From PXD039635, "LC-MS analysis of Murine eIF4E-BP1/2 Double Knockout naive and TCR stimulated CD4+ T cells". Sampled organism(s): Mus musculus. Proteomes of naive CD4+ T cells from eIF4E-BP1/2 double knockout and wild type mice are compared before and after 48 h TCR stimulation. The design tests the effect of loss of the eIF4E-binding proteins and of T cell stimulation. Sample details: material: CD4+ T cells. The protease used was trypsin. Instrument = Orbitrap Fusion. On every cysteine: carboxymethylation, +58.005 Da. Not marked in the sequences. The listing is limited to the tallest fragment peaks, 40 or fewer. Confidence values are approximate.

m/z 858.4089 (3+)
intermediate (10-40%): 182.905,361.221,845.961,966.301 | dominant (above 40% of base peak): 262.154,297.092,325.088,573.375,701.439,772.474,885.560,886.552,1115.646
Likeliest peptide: CYVDMSTVDADTVTELAQVIVSR [90%]
PTMs: only the fixed ones; Theoretical neutral mass: 2572.2037 Da; Matched intensity: 81%; Bond coverage: 8 of 22; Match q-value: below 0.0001; Source protein: Cytokine-like nuclear factor N-PAC (Glyr1, Q922P9); Location: 349-371; Measured neutral mass: 2572.205 Da
Peak labels: 1115.646 y10+, 772.474 y7+, 701.439 y6+, 262.154 y2+, 885.560 y8+, 325.088 b2+, 297.092 a2+, 573.375 y5+, 361.221 y3+